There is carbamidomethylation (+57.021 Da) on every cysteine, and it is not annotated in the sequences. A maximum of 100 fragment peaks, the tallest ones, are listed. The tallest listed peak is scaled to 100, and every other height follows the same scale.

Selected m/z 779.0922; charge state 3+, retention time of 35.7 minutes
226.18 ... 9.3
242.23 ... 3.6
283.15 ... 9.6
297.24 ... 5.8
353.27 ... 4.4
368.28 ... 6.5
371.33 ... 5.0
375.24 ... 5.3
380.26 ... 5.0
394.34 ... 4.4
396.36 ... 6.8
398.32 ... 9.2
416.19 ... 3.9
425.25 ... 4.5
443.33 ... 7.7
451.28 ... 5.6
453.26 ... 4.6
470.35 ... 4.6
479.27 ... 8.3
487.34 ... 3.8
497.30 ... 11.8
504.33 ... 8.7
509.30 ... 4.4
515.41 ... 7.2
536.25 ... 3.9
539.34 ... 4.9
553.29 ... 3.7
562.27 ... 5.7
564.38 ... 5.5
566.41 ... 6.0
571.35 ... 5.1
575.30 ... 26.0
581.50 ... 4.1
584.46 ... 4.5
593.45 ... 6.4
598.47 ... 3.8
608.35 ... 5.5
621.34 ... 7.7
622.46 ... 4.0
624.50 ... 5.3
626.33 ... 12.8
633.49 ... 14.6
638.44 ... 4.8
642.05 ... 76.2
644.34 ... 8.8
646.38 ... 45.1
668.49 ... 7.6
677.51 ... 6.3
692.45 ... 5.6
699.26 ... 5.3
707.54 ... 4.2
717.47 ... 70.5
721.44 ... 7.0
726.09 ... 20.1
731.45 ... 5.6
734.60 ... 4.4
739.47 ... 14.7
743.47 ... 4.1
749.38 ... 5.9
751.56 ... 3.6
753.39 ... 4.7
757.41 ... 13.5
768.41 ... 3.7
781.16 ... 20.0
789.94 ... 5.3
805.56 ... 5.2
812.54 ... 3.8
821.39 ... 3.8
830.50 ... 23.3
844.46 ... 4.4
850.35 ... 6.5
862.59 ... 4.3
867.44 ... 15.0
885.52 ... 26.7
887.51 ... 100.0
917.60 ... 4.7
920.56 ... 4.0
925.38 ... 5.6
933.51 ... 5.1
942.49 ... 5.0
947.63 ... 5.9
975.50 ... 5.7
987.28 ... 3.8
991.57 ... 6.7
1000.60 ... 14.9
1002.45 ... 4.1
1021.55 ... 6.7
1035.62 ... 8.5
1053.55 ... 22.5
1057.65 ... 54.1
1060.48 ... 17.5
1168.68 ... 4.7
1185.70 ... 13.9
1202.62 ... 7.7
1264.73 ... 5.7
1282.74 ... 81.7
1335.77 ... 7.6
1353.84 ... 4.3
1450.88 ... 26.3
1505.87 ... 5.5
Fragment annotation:
  375.24 y3+
  504.33 y4+
  575.30 y5+
  646.38 y6+
  717.47 y7+
  830.50 y8+
  887.51 y9+
  1000.60 y10+
  1057.65 y11+
  1185.70 y12+
  593.45 y12++
  1282.74 y13+
  642.05 y13++
  1353.84 y14+
  677.51 y14++
  1450.88 y15+
  726.09 y15++
  789.94 y16++
  1060.48 y21++
  416.19 b5+
  515.41 b6+
  644.34 b7+
  757.41 b8+
  885.52 b9+
  1053.55 b11+
  1335.77 b14+
  1505.87 b16+
  753.39 b16++
  812.54 y8-H2O+
  1168.68 y12-NH3+
  1264.73 y13-H2O+
  781.16 y16-H2O++
  297.24 b4-H2O+
  398.32 b5-H2O+
  497.30 b6-H2O+
  626.33 b7-H2O+
  739.47 b8-H2O+
  867.44 b9-H2O+
  1035.62 b11-H2O+
Top candidate: AGSVTVEIQPAPQGLGLAAAETVR
Posterior probability: 99%
Monoisotopic mass: 2334.2543 Da
Error: +0.2 ppm

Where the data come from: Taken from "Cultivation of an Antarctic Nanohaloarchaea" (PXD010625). Digestion enzyme: trypsin. Acquired on Orbitrap Fusion Lumos. Expect fragment mass errors of up to 0.5 m/z.